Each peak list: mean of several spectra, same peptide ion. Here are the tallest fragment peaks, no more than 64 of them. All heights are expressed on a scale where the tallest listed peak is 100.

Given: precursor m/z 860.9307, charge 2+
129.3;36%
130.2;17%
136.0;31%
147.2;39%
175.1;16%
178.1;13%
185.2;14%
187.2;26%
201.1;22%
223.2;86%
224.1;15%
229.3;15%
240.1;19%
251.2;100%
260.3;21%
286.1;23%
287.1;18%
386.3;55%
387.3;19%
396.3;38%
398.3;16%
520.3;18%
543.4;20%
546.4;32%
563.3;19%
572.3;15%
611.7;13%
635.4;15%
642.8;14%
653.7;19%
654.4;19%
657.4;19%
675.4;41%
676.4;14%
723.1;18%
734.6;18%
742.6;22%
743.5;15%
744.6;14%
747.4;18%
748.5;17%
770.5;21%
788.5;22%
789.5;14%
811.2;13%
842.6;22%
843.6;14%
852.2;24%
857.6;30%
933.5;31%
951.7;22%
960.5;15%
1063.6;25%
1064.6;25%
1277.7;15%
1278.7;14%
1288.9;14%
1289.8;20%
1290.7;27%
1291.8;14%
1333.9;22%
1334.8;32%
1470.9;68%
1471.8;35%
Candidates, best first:
- HLYENLYIEGNDIK (firm, 99%)
Molecular formula: C78H117N19O25
Calculated mass: 1719.8468 Da
Share of listed intensity explained: 51%
Backbone bonds with an ion: 10 of 13
Residues whose order the peaks leave open: H1-L2, G10-D12
What each peak is: 147.2 -> y1 +K; 260.3 -> y2 +I; 546.4 -> y5 +GND; 675.4 -> y6 +E; 788.5 -> y7 +I; 1064.6 -> y9 +LY; 654.4 -> y11++ +EN; 1470.9 -> y12 +Y; 251.2 -> b2 +HL; 543.4 -> b4 +YE; 770.5 -> b6 +NL; 933.5 -> b7 +Y; 1290.7 -> y11-NH3; 396.3 -> b3-H2O; 223.2 -> a2; 386.3 -> a3; 657.4 -> b5 or y6-H2O; 852.2 -> parent-H2O++; 136.0 -> imm. Y; 676.4 -> y6 13C; 789.5 -> y7 13C; 1291.8 -> y11-NH3 13C; 1471.8 -> y12 13C

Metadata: organism=Zea mays. Tandem mass spectra were obtained by HCD. MS2 resolution: low (0.5 m/z tolerance).